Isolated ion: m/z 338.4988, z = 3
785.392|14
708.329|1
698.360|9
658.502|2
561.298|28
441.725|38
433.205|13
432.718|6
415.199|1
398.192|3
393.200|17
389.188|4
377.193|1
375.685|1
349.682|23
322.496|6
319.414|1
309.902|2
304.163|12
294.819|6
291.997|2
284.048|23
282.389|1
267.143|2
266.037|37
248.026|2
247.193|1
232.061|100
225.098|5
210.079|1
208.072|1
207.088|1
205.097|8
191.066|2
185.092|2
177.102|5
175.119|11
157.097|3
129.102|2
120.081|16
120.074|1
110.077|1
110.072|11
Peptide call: MPSHKEER (99%)
Modifications: none | Elemental formula: C41H68N14O14S | Calculated mass: 1012.4760 Da | Bond coverage: 7 of 7 | Protein match: Beta-1,3-galactosyl-O-glycosyl-glycoprotein beta-1,6-N-acetylglucosaminyltransferase (GCNT1, Q02742) | Protein positions: 247-254 | Organism: Homo sapiens | Measured neutral mass: 1012.475 Da
Assigned peaks:
175.119: y(1)+
304.163: y(2)+
433.205: y(3)+
561.298: y(4)+
698.360: y(5)+
349.682: y(5)++
785.392: y(6)+
393.200: y(6)++
441.725: y(7)++
294.819: y(7)+++
415.199: y(3)-H2O+
432.718: y(7)-H2O++
157.097: internal PS-CO
185.092: internal PS
207.088: internal SH-H2O
225.098: internal SH
708.329: internal PSHKEE
110.072: imm H

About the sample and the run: Source species: Homo sapiens. Peptides were produced with trypsin as the protease. Method used for fragmentation: HCD.